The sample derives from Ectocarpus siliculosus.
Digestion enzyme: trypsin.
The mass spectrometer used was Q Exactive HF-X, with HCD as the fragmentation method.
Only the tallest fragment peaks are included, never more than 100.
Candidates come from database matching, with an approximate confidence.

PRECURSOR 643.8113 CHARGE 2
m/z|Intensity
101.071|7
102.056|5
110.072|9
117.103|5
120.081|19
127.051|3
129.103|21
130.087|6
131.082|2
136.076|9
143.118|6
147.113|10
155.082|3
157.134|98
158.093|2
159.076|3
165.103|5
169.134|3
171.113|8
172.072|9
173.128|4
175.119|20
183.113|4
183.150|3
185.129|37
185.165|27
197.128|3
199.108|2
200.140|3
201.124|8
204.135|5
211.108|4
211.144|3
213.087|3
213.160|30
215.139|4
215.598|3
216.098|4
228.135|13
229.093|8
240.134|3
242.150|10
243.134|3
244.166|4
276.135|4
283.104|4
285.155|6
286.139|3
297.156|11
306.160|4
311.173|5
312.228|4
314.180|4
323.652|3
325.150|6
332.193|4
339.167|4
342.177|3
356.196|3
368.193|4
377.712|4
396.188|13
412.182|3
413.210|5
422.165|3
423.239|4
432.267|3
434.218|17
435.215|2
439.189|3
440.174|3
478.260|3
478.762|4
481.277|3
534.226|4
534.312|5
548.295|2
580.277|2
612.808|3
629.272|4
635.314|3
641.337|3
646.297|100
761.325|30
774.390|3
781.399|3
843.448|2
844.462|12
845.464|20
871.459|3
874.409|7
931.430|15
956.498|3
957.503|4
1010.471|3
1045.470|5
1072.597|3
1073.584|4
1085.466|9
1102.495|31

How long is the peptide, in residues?
The peptide is 12 residues long.

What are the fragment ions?
m/z 175.119: y1
m/z 306.160: y2
m/z 434.218: y3
m/z 646.297: y5
m/z 761.325: y6
m/z 874.409: y7
m/z 931.430: y8
m/z 1045.470: y9
m/z 1102.495: y10
m/z 185.129: b2
m/z 242.150: b3
m/z 356.196: b4
m/z 413.210: b5
m/z 158.093: y1-NH3
m/z 629.272: y5-NH3
m/z 1085.466: y10-NH3
m/z 339.167: b4-NH3
m/z 396.188: b5-NH3
m/z 157.134: a2
m/z 143.118: internal IG-CO
m/z 171.113: internal IG
m/z 172.072: internal GN
m/z 213.087: internal DP
m/z 229.093: internal GNG
m/z 285.155: internal IGN
m/z 286.139: internal GLD
m/z 342.177: internal IGNG
m/z 101.071: imm. Q

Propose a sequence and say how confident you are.
AIGNGLDPDQMR
Estimated probability: 0.99
Competing matches: -

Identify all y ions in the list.
y1, y2, y3, y5, y6, y7, y8, y9 and y10.

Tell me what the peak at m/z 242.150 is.
That peak, m/z 242.150, is b3: the first 3 residues (AIG), charge 1+.